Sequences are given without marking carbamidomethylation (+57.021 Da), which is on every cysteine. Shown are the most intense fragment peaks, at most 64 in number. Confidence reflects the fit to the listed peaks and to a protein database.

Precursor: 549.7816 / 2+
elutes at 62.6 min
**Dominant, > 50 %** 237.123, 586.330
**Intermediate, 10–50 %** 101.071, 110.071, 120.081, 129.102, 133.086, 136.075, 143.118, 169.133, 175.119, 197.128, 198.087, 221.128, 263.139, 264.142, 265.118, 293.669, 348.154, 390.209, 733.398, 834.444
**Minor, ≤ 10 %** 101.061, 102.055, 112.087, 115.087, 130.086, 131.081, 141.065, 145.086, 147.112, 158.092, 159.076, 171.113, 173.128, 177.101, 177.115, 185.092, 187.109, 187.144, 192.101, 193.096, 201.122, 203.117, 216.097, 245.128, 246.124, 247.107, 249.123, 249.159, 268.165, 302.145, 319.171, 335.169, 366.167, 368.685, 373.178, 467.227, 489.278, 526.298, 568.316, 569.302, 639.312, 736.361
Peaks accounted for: 175.119 y1 +R | 319.171 y3 +SG | 390.209 y4 +A | 489.278 y5 +V | 586.330 y6 +P | 293.669 y6^2 | 733.398 y7 +F | 834.444 y8 +T | 265.118 b2 +TY | 366.167 b3 +T | 158.092 y1-17 | 302.145 y3-17 | 373.178 y4-17 | 568.316 y6-18 | 569.302 y6-17 | 247.107 b2-18 | 348.154 b3-18 | 237.123 a2 | 131.081 AS-28 internal | 141.065 AS-18 internal | 143.118 VA-28 internal | 159.076 AS internal | 169.133 PV-28 internal | 171.113 VA internal | 197.128 PV internal | 198.087 ASG-18 internal | 216.097 ASG internal | 221.128 TF-28 internal | 245.128 FP internal | 249.123 TF internal | 268.165 PVA internal | 112.087 imm(R-17) | 120.081 imm(F) | 136.075 imm(Y)
First choice: TYTFPVASGR [0.99]
PTMs: none
Formula: C50H75N13O15
Intensity explained: 71%
Bonds covered: 7 of 9

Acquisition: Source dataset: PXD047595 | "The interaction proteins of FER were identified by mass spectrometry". The sample was sourced from Arabidopsis thaliana. Immunoprecipitation-mass spectrometry was used to identify proteins interacting with the receptor-like kinase FERONIA in Arabidopsis, using FER-GFP transgenic plants. A control pull-down was compared with FER-GFP pull-downs at 0 h and 6 h. Conditions of this sample: genotype: FER-GFP transgenic; treatment: FER-GFP pull-down. Enzyme used for proteolysis: trypsin. Acquisition details: instrument Q Exactive Plus, fragmentation HCD.